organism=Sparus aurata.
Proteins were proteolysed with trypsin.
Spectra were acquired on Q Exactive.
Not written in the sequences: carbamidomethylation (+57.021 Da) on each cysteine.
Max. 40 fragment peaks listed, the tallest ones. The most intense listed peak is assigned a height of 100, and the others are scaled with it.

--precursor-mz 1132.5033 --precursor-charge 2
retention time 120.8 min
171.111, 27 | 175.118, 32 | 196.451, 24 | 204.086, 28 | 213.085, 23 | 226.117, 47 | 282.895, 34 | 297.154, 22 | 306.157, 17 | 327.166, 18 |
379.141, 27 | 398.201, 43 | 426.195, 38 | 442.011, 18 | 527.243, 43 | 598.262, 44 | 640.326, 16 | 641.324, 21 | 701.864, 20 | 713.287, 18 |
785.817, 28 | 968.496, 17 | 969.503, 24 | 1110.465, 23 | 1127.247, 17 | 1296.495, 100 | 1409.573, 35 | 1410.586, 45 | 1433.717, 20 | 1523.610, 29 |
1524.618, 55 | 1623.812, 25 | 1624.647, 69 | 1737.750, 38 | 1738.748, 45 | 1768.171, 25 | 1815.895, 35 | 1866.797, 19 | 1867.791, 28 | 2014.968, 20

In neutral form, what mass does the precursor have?
By the relation M = (m/z − 1.00728) × 2, M is 2262.992 Da.

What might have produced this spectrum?
TPQAELTNLYPYCDYEMR (very strong, 99%)

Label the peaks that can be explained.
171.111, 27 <a2> | 175.118, 32 <y1> | 196.451, 24 <unknown> | 204.086, 28 <unknown> | 213.085, 23 <unknown> | 226.117, 47 <PQ internal> | 282.895, 34 <unknown> | 297.154, 22 <PQA internal> | 306.157, 17 <y2> | 327.166, 18 <b3> |
379.141, 27 <unknown> | 398.201, 43 <b4> | 426.195, 38 <PQAE internal> | 442.011, 18 <unknown> | 527.243, 43 <b5> | 598.262, 44 <y4> | 640.326, 16 <b6> | 641.324, 21 <unknown> | 701.864, 20 <unknown> | 713.287, 18 <y5> |
785.817, 28 <unknown> | 968.496, 17 <b9> | 969.503, 24 <unknown> | 1110.465, 23 <unknown> | 1127.247, 17 <unknown> | 1296.495, 100 <y9> | 1409.573, 35 <y10> | 1410.586, 45 <y10 isotope> | 1433.717, 20 <unknown> | 1523.610, 29 <y11> |
1524.618, 55 <unknown> | 1623.812, 25 <unknown> | 1624.647, 69 <unknown> | 1737.750, 38 <y13> | 1738.748, 45 <y13 isotope> | 1768.171, 25 <unknown> | 1815.895, 35 <unknown> | 1866.797, 19 <y14> | 1867.791, 28 <y14 isotope> | 2014.968, 20 <unknown>

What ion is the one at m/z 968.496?
The signal at m/z 968.496 corresponds to b9, namely the first 9 residues (TPQAELTNL), charge 1+.

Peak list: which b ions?
b3, b4, b5, b6 and b9.

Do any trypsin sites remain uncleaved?
Zero missed sites.

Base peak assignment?
m/z 1296.495 is due to y9, that is, the last 9 residues (YPYCDYEMR), charge 1+.